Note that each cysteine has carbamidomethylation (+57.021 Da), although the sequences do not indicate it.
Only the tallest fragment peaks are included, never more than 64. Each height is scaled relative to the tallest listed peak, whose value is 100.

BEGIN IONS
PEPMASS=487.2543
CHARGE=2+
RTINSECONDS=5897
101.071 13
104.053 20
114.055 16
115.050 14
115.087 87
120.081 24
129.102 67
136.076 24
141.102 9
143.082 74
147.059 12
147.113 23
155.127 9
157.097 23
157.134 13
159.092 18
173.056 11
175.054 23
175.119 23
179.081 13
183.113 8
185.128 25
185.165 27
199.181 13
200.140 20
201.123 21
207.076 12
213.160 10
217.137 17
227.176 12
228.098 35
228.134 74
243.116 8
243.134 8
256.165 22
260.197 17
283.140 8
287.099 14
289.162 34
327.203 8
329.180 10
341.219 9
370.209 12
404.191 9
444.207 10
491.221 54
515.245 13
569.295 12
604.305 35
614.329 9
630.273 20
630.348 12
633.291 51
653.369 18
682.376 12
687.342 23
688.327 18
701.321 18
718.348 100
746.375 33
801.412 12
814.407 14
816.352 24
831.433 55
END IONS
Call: (+43.01)-VINLSDNR (70%); (+43.01)-VLNLSDNR (20%)
Ion assignments (best match):
175.119,y1
289.162,y2
404.191,y3
491.221,y4
604.305,y5
718.348,y6
831.433,y7
143.082,b1
256.165,b2
370.209,b3
701.321,y6-NH3
814.407,y7-NH3
115.087,a1
341.219,int(INL)

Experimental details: The origin of the sample is Homo sapiens. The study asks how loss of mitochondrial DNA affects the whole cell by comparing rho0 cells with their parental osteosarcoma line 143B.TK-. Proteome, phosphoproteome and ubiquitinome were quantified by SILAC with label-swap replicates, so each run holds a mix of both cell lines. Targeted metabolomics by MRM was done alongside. The sample: material: cells; strain: 143B.TK- and its rho0 derivative (mixed); method: SILAC labelling, Q Exactive; silac mix: rho0 cells versus parental 143B.TK- cells. The protein sample was treated with trypsin for digestion. Peptides were fragmented with HCD.